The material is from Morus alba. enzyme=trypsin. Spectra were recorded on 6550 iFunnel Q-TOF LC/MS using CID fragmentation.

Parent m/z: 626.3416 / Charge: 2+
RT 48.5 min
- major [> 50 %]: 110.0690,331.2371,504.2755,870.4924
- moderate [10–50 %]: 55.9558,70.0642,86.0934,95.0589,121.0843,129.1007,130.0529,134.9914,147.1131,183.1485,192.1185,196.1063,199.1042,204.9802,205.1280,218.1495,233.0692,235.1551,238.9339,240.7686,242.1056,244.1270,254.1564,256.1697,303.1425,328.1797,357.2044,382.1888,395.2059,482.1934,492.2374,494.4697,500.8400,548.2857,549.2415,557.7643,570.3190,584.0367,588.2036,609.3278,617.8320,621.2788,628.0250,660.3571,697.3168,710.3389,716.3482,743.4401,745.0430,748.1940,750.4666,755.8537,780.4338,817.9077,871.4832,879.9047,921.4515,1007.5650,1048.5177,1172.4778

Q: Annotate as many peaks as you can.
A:
* 70.0642 = immonium P
* 110.0690 = immonium H
* 129.1007 = y1-H2O
* 147.1131 = y1
* 218.1495 = y2
* 331.2371 = y3
* 382.1888 = b3
* 504.2755 = y9²⁺
* 617.8320 = prec-NH3²⁺
* 660.3571 = y6
* 870.4924 = y8
* 921.4515 = b8
* 1007.5650 = y9

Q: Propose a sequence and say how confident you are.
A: MIHPIVDDLAK - 99%

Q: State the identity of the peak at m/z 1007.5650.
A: At m/z 1007.5650: y9, corresponding to the last 9 residues (HPIVDDLAK), charge 1+.